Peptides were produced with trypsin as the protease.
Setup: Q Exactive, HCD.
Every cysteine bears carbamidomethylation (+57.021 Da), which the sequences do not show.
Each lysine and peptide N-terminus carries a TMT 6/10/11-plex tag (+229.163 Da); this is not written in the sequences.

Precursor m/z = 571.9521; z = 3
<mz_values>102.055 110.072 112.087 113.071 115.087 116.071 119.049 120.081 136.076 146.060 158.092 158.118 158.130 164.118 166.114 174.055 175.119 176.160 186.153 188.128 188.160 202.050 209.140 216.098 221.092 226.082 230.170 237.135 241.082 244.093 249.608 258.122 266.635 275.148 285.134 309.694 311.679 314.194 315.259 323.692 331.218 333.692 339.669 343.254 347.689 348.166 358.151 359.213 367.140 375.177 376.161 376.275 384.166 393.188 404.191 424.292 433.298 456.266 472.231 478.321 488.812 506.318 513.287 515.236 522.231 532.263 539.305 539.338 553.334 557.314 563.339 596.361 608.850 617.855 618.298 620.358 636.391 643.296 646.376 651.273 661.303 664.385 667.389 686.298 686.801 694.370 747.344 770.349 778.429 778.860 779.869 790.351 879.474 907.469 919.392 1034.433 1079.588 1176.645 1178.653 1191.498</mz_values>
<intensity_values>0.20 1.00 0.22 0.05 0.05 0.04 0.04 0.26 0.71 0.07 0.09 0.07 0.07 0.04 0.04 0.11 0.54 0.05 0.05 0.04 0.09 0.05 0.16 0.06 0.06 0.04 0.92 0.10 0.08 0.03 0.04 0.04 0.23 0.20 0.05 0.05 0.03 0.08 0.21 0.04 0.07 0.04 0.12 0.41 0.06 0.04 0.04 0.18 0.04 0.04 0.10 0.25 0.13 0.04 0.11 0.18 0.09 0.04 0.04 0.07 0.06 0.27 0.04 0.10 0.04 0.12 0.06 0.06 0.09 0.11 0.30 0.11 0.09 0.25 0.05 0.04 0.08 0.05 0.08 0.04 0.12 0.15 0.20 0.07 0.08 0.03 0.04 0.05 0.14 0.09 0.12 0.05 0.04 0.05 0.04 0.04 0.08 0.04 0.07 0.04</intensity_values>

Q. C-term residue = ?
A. It is arginine (R).

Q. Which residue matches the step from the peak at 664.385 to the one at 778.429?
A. That is a gap of 114.044, so it matches asparagine (N) (residue mass 114.043).

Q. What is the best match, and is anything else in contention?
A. LYGTNEEEW(diox)RR
Match confidence: good

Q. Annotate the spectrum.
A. 102.055 E immonium | 112.087 R-NH3 immonium | 136.076 Y immonium | 158.092 y1-NH3 | 166.114 y2++ | 175.119 y1 | 230.170 whole tag | 266.635 y3-NH3++ | 275.148 y3++ | 314.194 y2-NH3 | 315.259 a1 | 331.218 y2 | 339.669 y4++ | 343.254 b1 | 404.191 y5++ | 478.321 a2 | 506.318 b2 | 532.263 y3-NH3 | 563.339 b3 | 636.391 a4 | 646.376 b4-H2O | 661.303 y4-NH3 | 664.385 b4 | 686.298 y10++ | 686.801 y10++ 13C | 778.429 b5 | 790.351 y5-NH3 | 879.474 a6 | 907.469 b6 | 919.392 y6-NH3 | 1191.498 y9-NH3